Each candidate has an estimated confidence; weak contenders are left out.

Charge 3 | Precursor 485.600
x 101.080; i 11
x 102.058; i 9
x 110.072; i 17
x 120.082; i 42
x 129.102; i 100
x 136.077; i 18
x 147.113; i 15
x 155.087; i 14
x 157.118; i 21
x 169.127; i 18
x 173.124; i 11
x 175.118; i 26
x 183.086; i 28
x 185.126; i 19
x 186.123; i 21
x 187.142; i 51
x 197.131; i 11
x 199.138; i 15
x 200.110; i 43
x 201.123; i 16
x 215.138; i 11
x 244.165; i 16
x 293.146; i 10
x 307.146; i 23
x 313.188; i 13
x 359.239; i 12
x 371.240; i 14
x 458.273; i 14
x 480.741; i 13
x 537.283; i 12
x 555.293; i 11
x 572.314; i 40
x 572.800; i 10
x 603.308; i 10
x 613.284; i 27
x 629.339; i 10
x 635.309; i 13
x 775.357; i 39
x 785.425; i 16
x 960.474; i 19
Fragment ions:
175.118  y1 +R
371.240  y3 +PV
186.123  y3²⁺
458.273  y4 +S
572.314  y5 +N
785.425  y8 +GGV
555.293  b5-H2O
Likeliest peptide: AKELMPGGVNSPVR (very likely)
Modifications: none | Molecular formula: C62H107N19O19S | Bonds covered: 5 of 13 | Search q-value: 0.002 | Precursor neutral mass: 1453.778 Da

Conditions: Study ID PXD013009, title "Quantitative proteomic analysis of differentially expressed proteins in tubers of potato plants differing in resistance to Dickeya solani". Organism of origin: Solanum tuberosum. Proteolytic enzyme: trypsin. Instrument of acquisition: Q Exactive.